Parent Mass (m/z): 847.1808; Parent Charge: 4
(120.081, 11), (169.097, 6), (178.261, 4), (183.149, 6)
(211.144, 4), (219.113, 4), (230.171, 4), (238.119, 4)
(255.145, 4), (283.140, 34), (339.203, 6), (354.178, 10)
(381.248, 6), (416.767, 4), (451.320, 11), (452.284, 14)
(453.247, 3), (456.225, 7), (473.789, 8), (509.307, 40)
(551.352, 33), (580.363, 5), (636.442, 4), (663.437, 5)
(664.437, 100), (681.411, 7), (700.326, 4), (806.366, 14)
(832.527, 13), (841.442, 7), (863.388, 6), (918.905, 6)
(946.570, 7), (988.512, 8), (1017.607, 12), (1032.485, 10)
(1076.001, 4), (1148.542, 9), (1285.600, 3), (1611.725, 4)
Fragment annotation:
* 451.320 = y1 +K[+304.2071]
* 580.363 = y2 +E
* 681.411 = y3 +T
* 841.442 = y4 +C[+57.0215]
* 988.512 = y5 +F
* 1148.542 = y6 +C[+57.0215]
* 1285.600 = y7 +H
* 700.326 = y8(2+) +N
* 1611.725 = y10 +PD
* 806.366 = y10(2+)
* 863.388 = y11(2+) +N
* 1032.485 = y14(2+) +PLQ
* 1076.001 = y15(2+) +S
* 452.284 = b1 +[+304.2071]-F
* 551.352 = b2 +V
* 664.437 = b3 +L
* 832.527 = b5 +PA
* 946.570 = b6 +N
* 1017.607 = b7 +A
* 918.905 = y12-NH3(2+)
* 636.442 = a3
* 169.097 = internal PA
* 183.149 = internal LP-CO
* 211.144 = internal LP
* 219.113 = internal AF
* 283.140 = internal PAN
* 339.203 = internal PLQ
* 354.178 = internal PANA
* 381.248 = internal VLPA
* 453.247 = internal PLQN
* 120.081 = immonium F
Best match: [+304.2071]-FVLPANAFASPLQNPDNHC[+57.0215]FC[+57.0215]TEK[+304.2071]
Posterior probability: 99%
Molecular formula: C139[13C]14H231N35[15N]4O43S2 | Calculated monoisotopic mass: 3384.6880 Da | Bond coverage: 18 of 23 | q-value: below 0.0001 | Source protein: Platelet glycoprotein 4 (Cd36, Q08857) | Residues: 293-316 | Taxon: Mus musculus

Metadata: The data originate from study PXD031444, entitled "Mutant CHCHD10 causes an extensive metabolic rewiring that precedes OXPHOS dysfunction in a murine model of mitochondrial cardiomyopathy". Sample from Mus musculus. Protein digestion was performed with trypsin. These are HCD spectra acquired on Orbitrap Fusion Lumos.